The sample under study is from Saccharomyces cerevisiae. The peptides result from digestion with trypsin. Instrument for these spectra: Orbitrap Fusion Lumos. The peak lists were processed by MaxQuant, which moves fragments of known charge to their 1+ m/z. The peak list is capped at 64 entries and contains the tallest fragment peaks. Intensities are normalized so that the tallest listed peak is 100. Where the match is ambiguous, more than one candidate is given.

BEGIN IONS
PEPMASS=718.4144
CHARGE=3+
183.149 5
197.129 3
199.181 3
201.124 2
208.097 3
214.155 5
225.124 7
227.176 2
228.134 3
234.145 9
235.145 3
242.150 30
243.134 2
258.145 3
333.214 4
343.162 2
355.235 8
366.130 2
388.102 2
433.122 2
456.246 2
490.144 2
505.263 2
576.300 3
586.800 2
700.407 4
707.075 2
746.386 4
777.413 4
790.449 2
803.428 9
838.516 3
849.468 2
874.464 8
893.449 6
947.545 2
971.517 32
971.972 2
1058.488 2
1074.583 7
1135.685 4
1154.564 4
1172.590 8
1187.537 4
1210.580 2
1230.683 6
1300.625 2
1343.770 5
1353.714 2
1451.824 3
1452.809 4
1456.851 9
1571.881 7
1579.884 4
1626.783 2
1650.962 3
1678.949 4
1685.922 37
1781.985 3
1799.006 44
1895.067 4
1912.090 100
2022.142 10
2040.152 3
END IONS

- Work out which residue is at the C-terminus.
  Lysine, written K.

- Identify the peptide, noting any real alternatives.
    LQLLNDLIRPTVSTQQVSK, 0.99

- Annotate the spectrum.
  LL-CO internal at 199.18, TV internal at 201.12, a2 at 214.16, b2-NH3 at 225.12, LL internal at 227.18, LN internal at 228.13, y2 at 234.15, b2 at 242.15, y3 at 333.21, LND internal at 343.16, b3 at 355.24, LLND internal at 456.25, y7 at 777.41, y17-H2O 2+ at 947.55, y10 at 1074.58, y11 at 1230.68, y12 at 1343.77, y13 at 1456.85, y14 at 1571.88, y15 at 1685.92, y16-NH3 at 1781.99, y16 at 1799.01, y17-NH3 at 1895.07, y17 at 1912.09, y18-H2O at 2022.14, y18 at 2040.15

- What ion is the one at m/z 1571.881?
  The annotation at m/z 1571.881 is y14, which stands for the last 14 residues (DLIRPTVSTQQVSK), charge 1+.

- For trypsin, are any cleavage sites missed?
  No, none.

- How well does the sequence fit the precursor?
  By calculation the m/z is 718.4145, which means an error of -0.1 ppm.

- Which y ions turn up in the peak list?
  y2, y3, y7, y10, y11, y12, y13, y14, y15, y16, y17 and y18.